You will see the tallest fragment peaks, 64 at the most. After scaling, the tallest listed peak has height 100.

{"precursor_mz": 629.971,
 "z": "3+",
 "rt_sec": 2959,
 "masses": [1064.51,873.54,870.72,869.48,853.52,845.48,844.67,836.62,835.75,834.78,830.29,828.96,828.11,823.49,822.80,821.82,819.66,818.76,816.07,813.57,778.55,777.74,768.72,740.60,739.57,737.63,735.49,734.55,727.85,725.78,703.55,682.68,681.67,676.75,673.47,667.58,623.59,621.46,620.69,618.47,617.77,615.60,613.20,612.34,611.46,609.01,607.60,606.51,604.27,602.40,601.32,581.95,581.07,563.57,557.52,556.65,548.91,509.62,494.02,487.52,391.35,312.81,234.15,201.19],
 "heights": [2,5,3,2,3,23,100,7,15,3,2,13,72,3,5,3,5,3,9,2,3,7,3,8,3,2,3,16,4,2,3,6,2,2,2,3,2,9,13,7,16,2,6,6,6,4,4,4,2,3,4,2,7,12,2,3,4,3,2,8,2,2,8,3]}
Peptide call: SLGYDEEKINN[Deamidated]FKDSK
Probability: 0.85
Alternative assignments: SLGYDEEKIN[Deamidated]NFKDSK - 0.10
Modifications: deamidation on N11; Elemental formula: C82H126N20O31
Fragment matches (best match): {"234.15": "y2", "853.52": "y7", "612.34": "y10^2", "734.55": "y12^2", "816.07": "y13^2", "844.67": "y14^2", "563.57": "y14^3", "201.19": "b2", "828.11": "b14^2", "835.75": "y14-18^2 or y14-17^2"}

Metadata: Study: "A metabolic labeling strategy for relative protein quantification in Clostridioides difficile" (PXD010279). The sample originates from Clostridioides difficile 630. The study establishes 15N metabolic labeling for relative protein quantification in Clostridioides difficile 630Δerm. Cytosolic proteomes of cells grown in complex medium (BHI) and two minimal media (CDMM, CDCM), harvested in late exponential and early stationary phase in biological triplicates, were spiked with a 15N-labelled heavy standard and compared with label-free quantification (NSAF, LFQ). Experimental condition: strain: 630Δerm; material: cells; extract: cytosolic protein fraction; medium: brain heart infusion (BHI) complex medium; time: late exponential phase; internal standard: 15N-labelled cells grown on 15N-CDCM. Cleaved with trypsin. The fragmentation method was CID, and the measurements were made on LTQ Orbitrap Velos. MS2 resolution: low (0.5 m/z tolerance).